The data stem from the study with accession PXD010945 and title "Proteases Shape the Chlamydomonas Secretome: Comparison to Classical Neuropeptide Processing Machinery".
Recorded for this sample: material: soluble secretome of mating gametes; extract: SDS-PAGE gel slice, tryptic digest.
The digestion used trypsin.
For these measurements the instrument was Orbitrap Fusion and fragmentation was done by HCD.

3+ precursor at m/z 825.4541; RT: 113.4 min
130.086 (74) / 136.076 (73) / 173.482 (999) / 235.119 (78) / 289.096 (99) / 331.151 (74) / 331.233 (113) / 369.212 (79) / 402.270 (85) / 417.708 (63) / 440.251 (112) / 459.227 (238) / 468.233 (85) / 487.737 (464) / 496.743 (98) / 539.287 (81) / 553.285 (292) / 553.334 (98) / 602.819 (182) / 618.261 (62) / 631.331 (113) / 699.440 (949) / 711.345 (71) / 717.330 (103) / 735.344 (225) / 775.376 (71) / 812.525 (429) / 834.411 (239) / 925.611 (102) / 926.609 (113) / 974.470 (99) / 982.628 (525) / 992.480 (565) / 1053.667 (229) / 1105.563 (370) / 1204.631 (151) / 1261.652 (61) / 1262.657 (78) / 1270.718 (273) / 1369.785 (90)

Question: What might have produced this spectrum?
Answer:
1) HPNAESVVTGIVGC[Carbamidomethyl]AGLLPTVAAIK, probability 0.99

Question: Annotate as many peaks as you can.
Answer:
- y7, 699.440
- b10, 992.480
- y10, 982.628
- b10-H2O++, 487.737
- y8, 812.525
- b11, 1105.563
- b11++, 553.285
- y13, 1270.718
- b8, 834.411
- b9-H2O++, 459.227
- y11, 1053.667
- b7, 735.344
- b12++, 602.819
- b12, 1204.631
- y3, 331.233
- y9 iso1, 926.609
- b13++, 631.331
- internal-PTVAA, 440.251
- b7-H2O, 717.330
- y9, 925.611
- b10-H2O, 974.470
- internal-GC[Carbamidomethyl]A, 289.096
- internal-PTVAAI, 553.334
- b10++, 496.743
- y14, 1369.785
- y4, 402.270
- b9++, 468.233
- internal-PTVA, 369.212
- b13 iso1, 1262.657
- b2, 235.119
- y1-NH3, 130.086
- b3-H2O, 331.151
- b16++, 775.376
- b14++, 711.345
- b8++, 417.708
- b6-H2O, 618.261
- b13, 1261.652

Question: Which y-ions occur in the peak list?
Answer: y3, y4, y7, y8, y9, y10, y11, y13 and y14.

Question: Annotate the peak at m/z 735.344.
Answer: The ion at m/z 735.344 is b7, corresponding to the first 7 residues (HPNAESV), charge 1+.

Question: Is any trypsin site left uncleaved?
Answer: Zero.